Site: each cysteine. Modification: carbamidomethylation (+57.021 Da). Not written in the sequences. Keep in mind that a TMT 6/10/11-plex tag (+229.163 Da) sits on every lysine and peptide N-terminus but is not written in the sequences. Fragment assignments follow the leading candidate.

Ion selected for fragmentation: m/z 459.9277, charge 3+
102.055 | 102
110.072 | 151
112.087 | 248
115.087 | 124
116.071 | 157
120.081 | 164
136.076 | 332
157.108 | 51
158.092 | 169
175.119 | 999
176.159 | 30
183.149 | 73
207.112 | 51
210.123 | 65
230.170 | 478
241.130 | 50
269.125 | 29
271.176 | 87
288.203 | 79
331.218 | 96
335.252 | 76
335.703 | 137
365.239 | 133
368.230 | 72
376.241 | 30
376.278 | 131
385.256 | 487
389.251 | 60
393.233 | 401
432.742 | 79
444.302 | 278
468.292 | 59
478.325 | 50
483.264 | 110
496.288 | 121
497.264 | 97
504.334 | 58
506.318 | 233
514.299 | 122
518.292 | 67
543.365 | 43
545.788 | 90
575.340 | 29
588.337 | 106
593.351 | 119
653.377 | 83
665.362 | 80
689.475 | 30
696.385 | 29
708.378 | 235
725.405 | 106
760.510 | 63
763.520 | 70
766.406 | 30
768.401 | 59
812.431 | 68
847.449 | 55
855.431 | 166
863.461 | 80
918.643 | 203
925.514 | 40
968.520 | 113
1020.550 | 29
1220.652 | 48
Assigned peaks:
- 175.12: y1 +R
- 288.20: y2 +L
- 385.26: y3 +P
- 514.30: y4 +E
- 335.70: y5 2+ +R
- 393.23: b1 +Y
- 506.32: b2 +L
- 593.35: b3 +S
- 708.38: b4 +D
- 432.74: b5 2+ +R
- 497.26: b6 2+ +E
- 545.79: b7 2+ +P
- 157.11: y1-H2O
- 158.09: y1-NH3
- 271.18: y2-NH3
- 368.23: y3-NH3
- 496.29: y4-H2O
- 653.38: y5-NH3
- 768.40: y6-NH3
- 855.43: y7-NH3
- 968.52: y8-NH3
- 575.34: b3-H2O
- 847.45: b5-NH3
- 365.24: a1
- 478.33: a2
- 102.06: imm E
- 112.09: imm R-NH3
- 136.08: imm Y
- 230.17: cleaved tag
Candidates, best first:
- YLSDREPLR: 99%
PTMs: only the fixed ones
Formula: C58[13C]4H101N16[15N]O18
Error: -0.2 ppm
Cleavages seen: 8 of 8
Organism: Homo sapiens

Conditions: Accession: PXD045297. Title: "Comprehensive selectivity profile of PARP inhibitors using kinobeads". The sample was prepared from Homo sapiens. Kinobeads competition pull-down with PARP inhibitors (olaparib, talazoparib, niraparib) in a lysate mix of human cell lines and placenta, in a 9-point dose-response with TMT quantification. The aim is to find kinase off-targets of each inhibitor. Recorded for this sample: material: lysate mix of HEK293, K-562, HepG2 cells and placenta; method: kinobeads pull-down, TMT labelled. Digestion of the proteins employed trypsin.